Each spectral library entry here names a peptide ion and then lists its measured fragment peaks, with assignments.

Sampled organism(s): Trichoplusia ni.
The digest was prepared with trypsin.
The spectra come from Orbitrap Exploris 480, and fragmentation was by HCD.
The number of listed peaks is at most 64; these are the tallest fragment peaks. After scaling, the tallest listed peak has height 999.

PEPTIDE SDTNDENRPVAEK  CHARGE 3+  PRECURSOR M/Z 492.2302
    129.10	654 [y1-18]
    130.09	535 [y1-17]
    131.08	301
    136.08	109
    147.11	871 [y1]
    147.34	83
    157.06	968
    166.06	312
    169.13	99
    175.07	467 [a2]
    189.09	324
    203.07	667 [b2]
    216.10	107
    223.15	206
    225.10	98
    234.12	231
    240.13	109
    251.15	614
    258.15	172 [y2-18]
    284.17	90
    286.11	96 [b3-18]
    347.19	153 [y3]
    371.20	121
    407.23	144 [y7^2+]
    418.20	183
    427.20	420
    436.21	627
    457.21	85
    468.25	256
    471.75	327 [y8^2+]
    475.23	152
    483.74	226
    484.23	85
    486.22	157 [parent-18^3+]
    486.57	233
    520.77	102
    529.27	304 [y9^2+]
    543.31	218 [y5]
    560.25	135
    577.78	167 [y10-17^2+]
    586.29	444 [y10^2+]
    588.24	89
    591.78	222
    623.82	99
    627.81	160 [y11-18^2+]
    628.30	183 [y11-17^2+]
    636.81	656 [y11^2+]
    663.82	85
    667.35	128
    685.83	119
    694.33	109 [y12^2+]
    694.83	149 [y12^2+ iso1]
    711.35	90
    716.34	206
    734.35	999
    767.36	105
    846.93	86
    884.40	114
    907.63	99
    911.43	101
    942.50	148 [y8]
    997.47	115
    1057.53	142 [y9]
    1126.51	123
Confidence in the match: near certain

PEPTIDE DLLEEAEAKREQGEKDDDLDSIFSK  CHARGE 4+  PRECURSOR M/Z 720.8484
    120.08	109 [F immonium]
    129.10	131 [y1-18]
    130.09	55 [y1-17]
    147.11	85 [y1]
    183.11	33
    201.12	999 [a2]
    215.14	97 [int. LE-28]
    216.13	31 [y2-18]
    229.12	520 [b2]
    231.10	28 [int. EE-28]
    234.14	209 [y2]
    243.13	140 [int. LE]
    259.09	27 [int. EE]
    262.14	28
    342.20	87 [b3]
    372.18	28 [int. LEE]
    381.21	159 [y3]
    494.30	30 [y4]
    581.33	108 [y5]
    663.82	51 [y23^4+]
    664.07	82 [y23^4+ iso1]
    694.34	49 [y18^3+]
    696.36	111 [y6]
    737.35	54 [y19^3+]
    737.69	82 [y19^3+ iso1]
    755.37	28
    761.04	114 [y20^3+]
    761.37	193 [y20^3+ iso1]
    798.05	101
    804.05	240 [y21^3+]
    809.44	42 [y7]
    835.06	44
    835.72	50
    841.06	161
    847.06	492 [y22^3+]
    850.89	37
    865.88	26
    878.76	43
    884.76	360 [y23^3+]
    922.43	40
    922.92	50
    924.47	60 [y8]
    951.46	25
    958.93	25
    979.94	31
    1005.99	31
    1007.48	25
    1023.95	39
    1036.48	41 [b18^2+]
    1039.49	43 [y9]
    1041.01	49 [y18^2+]
    1070.99	34
    1079.99	86
    1089.50	27
    1105.53	31 [y19^2+]
    1128.03	32
    1136.53	28
    1137.04	44
    1141.05	46 [y20^2+]
    1153.53	38
    1154.53	71 [y10]
    1197.55	43
    1205.57	42 [y21^2+]
    1282.61	29 [y11]
Confidence in the match: near certain

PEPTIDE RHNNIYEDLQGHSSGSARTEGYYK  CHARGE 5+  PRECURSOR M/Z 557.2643
    129.10	227 [y1-18]
    130.09	148 [y1-17]
    136.08	999 [Y immonium]
    147.11	246 [y1]
    195.09	78 [int. GH]
    201.12	80
    204.61	250 [b3^2+]
    226.13	45
    239.12	138
    245.08	92 [int. ED]
    247.63	256
    253.12	54 [b4-17^2+]
    261.63	922 [b4^2+]
    265.12	141 [int. YE-28]
    287.15	68
    293.11	105 [int. YE]
    294.17	106 [b2]
    295.66	204
    304.17	485
    310.18	94 [y2]
    318.17	180 [b5^2+]
    377.19	72
    408.14	176 [int. YED]
    408.21	128 [b3]
    481.56	43 [y13^3+]
    494.26	70 [a4]
    505.23	62 [b4-17]
    521.30	86
    521.74	88 [b8^2+]
    522.25	668 [b4]
    537.25	53
    537.58	82
    543.25	41 [y15^3+]
    543.59	55 [y15^3+ iso1]
    548.78	62
    580.95	66 [y16^3+]
    581.28	77 [y16^3+ iso1]
    607.34	117 [a5]
    609.79	95 [y11^2+]
    613.62	41
    619.29	195 [y17^3+]
    635.34	254 [b5]
    653.31	208 [y12^2+]
    656.30	154
    662.31	206 [y18^3+]
    685.39	46
    716.66	267 [y19^3+]
    721.84	152 [y13^2+]
    741.34	65 [y14-18^2+]
    750.35	443 [y14^2+]
    805.37	65 [y15-18^2+]
    805.87	127 [y15-17^2+]
    814.38	159 [y15^2+]
    838.37	92
    870.92	69 [y16^2+]
    906.41	53
    911.40	41
    919.91	121
    928.43	148 [y17^2+]
    992.95	50 [y18^2+]
    1001.43	48
    1131.54	45 [y10]
    1218.58	47 [y11]
    1305.60	91 [y12]
Confidence in the match: near certain

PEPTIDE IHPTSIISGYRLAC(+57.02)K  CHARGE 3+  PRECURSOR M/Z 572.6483
    125.11	27
    129.10	110 [y1-18]
    130.09	53 [y1-17]
    136.08	81 [Y immonium]
    138.07	44
    147.11	109 [y1]
    166.06	956
    171.11	209 [int. PT-28]
    173.13	62 [int. SI-28]
    178.13	103
    181.10	65 [int. PT-18]
    199.11	143 [int. PT]
    201.12	51 [int. SI]
    223.16	365 [a2]
    234.12	505
    235.12	70 [int. HP]
    251.15	999 [b2]
    268.13	243 [int. PTS-18]
    284.16	48
    286.14	194 [int. PTS]
    307.14	83 [y2]
    353.22	50
    371.23	143 [int. IISG]
    381.21	179
    399.22	185 [int. PTSI]
    442.58	53
    444.29	88
    484.31	39
    489.27	79 [y13^3+]
    491.26	28 [y4]
    512.31	38 [int. PTSII]
    518.28	27 [b5-18]
    528.46	30
    528.95	92
    534.29	71 [y9^2+]
    534.95	42 [y14^3+]
    535.29	135 [b10^2+]
    581.33	28
    590.83	45 [y10^2+]
    625.84	32
    631.36	27 [b6-18]
    634.34	94 [y11^2+]
    649.99	40
    669.34	33
    682.66	37
    684.87	192 [y12^2+]
    688.01	49
    724.39	62 [y13-18^2+]
    733.40	594 [y13^2+]
    810.43	30 [y6]
    826.39	75
    867.45	206 [y7]
    937.46	51 [y8-17]
    939.47	50
    954.48	766 [y8]
    974.98	27
    1067.57	537 [y9]
    1088.60	38
    1159.65	56
    1180.65	133 [y10]
    1228.66	28
    1267.68	284 [y11]
    1368.73	119 [y12]
    1378.71	34
Confidence in the match: near certain

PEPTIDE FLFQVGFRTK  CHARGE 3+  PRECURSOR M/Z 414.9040
    120.08	999 [F immonium]
    129.82	19
    165.10	118
    174.79	17
    183.11	26
    200.14	29
    225.81	17
    233.16	237 [a2]
    261.16	58 [b2]
    276.13	166 [int. FQ]
    304.68	19 [y5^2+]
    389.22	22 [int. LFQ]
    409.24	72
    409.27	17
    409.73	57 [y7-17^2+]
    474.26	20
    474.76	22
    480.26	31
    491.78	61 [y8^2+]
    548.82	22
    551.33	20 [y4]
    608.35	246 [y5]
    627.64	20
    707.42	294 [y6]
    818.45	63 [y7-17]
    835.48	76 [y7]
    848.63	21
    902.85	20
    963.77	19
    979.89	21
Confidence in the match: near certain